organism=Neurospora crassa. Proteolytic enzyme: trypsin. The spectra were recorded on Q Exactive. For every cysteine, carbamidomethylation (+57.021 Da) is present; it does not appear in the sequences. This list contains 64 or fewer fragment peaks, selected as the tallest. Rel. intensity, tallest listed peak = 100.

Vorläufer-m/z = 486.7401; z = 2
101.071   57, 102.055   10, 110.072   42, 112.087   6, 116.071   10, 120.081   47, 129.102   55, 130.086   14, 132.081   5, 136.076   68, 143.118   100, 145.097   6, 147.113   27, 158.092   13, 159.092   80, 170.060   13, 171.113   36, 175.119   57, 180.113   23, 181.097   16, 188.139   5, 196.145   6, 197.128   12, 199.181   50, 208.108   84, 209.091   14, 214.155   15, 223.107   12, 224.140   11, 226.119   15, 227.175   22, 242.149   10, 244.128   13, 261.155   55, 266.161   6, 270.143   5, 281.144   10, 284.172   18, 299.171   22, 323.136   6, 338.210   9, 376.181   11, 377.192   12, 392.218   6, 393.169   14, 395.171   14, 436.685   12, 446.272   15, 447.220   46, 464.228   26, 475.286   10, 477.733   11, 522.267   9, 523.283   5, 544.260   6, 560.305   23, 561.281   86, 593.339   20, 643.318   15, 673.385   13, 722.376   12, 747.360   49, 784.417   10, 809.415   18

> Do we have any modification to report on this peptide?
Nope.

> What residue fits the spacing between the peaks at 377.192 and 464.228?
Peak-to-peak difference 87.036; matches serine (S), residue mass 87.032.

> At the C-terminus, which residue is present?
Arginine, written R.

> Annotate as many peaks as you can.
175.119 → y1 +R
377.192 → y3 +MA
464.228 → y4 +S
561.281 → y5 +P
281.144 → y5^2+
747.360 → y6 +W
226.119 → b2 +QP
158.092 → y1-NH3
544.260 → y5-NH3
208.108 → b2-H2O
209.091 → b2-NH3
395.171 → b3-NH3
101.071 → a1
477.733 → prec-H2O^2+
112.087 → R-NH3 immonium
159.092 → W immonium

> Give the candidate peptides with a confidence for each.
{"QPWPSMAR": "98%"}

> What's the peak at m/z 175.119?
m/z 175.119, ion y1, the last residue (R), charge 1+.

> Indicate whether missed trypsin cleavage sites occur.
Zero missed sites.